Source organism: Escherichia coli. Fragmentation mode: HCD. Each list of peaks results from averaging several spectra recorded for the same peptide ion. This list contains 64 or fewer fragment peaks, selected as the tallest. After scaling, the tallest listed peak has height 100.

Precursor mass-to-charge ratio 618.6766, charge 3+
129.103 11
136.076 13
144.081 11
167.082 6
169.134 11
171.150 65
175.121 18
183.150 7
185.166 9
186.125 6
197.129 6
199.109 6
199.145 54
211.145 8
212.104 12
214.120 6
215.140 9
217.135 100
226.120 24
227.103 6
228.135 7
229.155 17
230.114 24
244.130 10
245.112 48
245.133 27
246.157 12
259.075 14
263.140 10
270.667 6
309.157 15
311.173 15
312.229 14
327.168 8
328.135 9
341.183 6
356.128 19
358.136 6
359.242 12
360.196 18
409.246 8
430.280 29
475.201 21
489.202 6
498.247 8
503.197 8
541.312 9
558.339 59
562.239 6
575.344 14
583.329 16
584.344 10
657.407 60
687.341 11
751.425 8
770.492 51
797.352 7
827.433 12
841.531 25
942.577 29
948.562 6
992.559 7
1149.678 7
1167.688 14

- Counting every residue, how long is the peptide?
  The peptide is 17 residues long.

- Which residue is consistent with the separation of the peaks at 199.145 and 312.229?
  A difference of 113.084 is observed; it matches leucine or isoleucine (L/I), residue mass 113.084.

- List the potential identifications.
  VVLMDEPQTALVQAIAR 0.99

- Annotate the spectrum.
  a2: 171.150
y1: 175.121
internal EP-CO: 199.109
b2: 199.145
internal QT-H2O: 212.104
internal LM-CO: 217.135
internal PQ: 226.120
internal EP: 227.103
internal VQ: 228.135
internal QT: 230.114
internal LM: 245.133
y2: 246.157
internal PQT-H2O: 309.157
b3: 312.229
internal PQT: 327.168
y3: 359.242
y4: 430.280
internal LMDE: 489.202
y5-NH3: 541.312
y5: 558.339
y11-H2O^2: 575.344
y11^2: 584.344
y6: 657.407
b6: 687.341
y7: 770.492
y8: 841.531
y9: 942.577
y11-H2O: 1149.678
y11: 1167.688

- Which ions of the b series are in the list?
  b2, b3 and b6.